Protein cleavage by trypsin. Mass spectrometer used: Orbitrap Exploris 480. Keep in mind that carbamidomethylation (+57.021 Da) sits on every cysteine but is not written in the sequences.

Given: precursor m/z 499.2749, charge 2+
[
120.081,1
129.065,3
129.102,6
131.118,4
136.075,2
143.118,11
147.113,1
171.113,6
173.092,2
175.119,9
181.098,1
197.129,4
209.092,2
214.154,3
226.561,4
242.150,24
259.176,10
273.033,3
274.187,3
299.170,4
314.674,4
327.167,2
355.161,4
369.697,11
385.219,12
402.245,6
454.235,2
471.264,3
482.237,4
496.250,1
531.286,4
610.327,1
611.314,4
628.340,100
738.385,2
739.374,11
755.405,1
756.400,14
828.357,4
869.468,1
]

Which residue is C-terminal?
Arginine, R.

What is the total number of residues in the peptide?
It contains 9 residues.

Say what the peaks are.
175.12  y1
274.19  y2
402.25  y3
531.29  y4
628.34  y5
314.67  y5++
756.40  y6
129.07  b2
242.15  b3
385.22  y3-NH3
610.33  y5-H2O
611.31  y5-NH3
738.39  y6-H2O
739.37  y6-NH3
369.70  y6-H2O++
214.15  a3
143.12  GL-CO internal
171.11  GL internal
299.17  GLQ internal
355.16  QPE internal

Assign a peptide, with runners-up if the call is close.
{"AGLQPEQVR": "99%"}

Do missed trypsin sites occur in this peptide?
No missed cleavages.

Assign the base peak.
The signal at m/z 628.340 corresponds to y5, namely the last 5 residues (PEQVR), charge 1+.

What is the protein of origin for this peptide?
Pyridoxal phosphate homeostasis protein (Ferpe_0394, H9UAJ1), residues 138 to 146.

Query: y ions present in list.
y1, y2, y3, y4, y5 and y6.